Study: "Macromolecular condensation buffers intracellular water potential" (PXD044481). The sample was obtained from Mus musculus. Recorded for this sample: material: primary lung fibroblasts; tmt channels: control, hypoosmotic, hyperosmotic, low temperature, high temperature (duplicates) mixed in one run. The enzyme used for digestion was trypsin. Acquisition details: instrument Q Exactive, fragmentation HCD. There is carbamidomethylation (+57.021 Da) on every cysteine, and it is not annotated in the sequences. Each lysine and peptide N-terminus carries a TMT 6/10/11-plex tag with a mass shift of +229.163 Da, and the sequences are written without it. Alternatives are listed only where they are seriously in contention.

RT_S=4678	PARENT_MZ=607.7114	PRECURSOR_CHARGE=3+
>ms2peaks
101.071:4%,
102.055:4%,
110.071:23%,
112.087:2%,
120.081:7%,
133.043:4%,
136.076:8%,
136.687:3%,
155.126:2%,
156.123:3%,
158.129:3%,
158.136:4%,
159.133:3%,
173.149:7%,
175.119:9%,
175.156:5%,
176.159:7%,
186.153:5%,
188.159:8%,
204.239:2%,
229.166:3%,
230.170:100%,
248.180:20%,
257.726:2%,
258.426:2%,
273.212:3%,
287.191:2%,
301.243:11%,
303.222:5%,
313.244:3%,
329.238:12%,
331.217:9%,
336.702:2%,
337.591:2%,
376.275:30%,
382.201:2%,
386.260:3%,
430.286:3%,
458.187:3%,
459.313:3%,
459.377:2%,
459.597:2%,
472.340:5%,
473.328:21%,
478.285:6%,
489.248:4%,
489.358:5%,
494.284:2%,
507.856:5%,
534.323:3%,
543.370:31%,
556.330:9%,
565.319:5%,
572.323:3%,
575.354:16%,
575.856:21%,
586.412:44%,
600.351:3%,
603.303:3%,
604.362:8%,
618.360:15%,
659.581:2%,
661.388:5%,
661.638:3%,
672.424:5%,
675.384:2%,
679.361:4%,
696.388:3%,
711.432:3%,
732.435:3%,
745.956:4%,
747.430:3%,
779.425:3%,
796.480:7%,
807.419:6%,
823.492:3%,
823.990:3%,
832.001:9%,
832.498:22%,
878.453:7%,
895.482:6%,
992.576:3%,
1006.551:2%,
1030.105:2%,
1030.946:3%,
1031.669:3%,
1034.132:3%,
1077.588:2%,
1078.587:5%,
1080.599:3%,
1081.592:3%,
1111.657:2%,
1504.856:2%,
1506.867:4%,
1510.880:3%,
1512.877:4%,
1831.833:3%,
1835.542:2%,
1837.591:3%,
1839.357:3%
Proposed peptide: TFSNQAKPLK
Confidence in the match: 99%
Other possibilities: nothing close
Modifications: only the fixed ones; Monoisotopic mass: 1820.1129 Da; Precursor mass error: -0.3 ppm; Matched intensity: 38%; Bond coverage: 9 of 9; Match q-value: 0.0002; Taxon: Mus musculus; Order taken from the database: none
Fragment ions: y1 +K (376.275), y2 +L (489.358), y3 +P (586.412), y4^2+ +K (472.340), y5^2+ +A (507.856), y8^2+ +SNQ (672.424), y9^2+ +F (745.956), b1 +T (331.217), b2 +F (478.285), b3 +S (565.319), b4 +N (679.361), b5 +Q (807.419), b6 +A (878.453), b7^2+ +K (618.360), a1 (303.222), a5 (779.425), Q immonium (101.071), F immonium (120.081), cleaved tag (230.170)